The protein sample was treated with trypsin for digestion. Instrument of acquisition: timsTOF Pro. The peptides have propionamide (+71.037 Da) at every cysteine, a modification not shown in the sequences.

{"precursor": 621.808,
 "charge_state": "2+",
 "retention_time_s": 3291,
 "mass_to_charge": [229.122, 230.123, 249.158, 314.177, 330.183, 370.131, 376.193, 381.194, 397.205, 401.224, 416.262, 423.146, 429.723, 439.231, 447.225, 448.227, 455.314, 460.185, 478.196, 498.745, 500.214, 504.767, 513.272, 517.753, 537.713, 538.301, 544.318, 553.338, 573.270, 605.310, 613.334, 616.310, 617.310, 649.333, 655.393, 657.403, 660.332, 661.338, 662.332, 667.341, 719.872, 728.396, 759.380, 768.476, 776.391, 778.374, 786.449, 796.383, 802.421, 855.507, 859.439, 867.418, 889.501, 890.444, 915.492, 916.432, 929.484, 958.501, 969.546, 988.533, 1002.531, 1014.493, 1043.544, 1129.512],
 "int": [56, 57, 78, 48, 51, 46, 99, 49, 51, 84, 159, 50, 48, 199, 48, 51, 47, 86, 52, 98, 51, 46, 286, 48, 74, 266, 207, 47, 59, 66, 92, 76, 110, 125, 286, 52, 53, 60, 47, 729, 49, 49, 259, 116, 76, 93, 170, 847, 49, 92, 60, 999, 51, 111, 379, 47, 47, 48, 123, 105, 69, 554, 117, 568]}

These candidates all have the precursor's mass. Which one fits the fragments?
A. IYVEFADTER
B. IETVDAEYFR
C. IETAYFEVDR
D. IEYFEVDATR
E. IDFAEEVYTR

(E)

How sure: confident, 99%
Ions assigned:
229.122 → b(2)
376.193 → b(3)
439.231 → y(3)
447.225 → b(4)
498.745 → y(8)-H2O++
538.301 → y(4)
649.333 → y(5)-H2O
667.341 → y(5)
778.374 → y(6)-H2O
796.383 → y(6)
867.418 → y(7)
1014.493 → y(8)
1129.512 → y(9)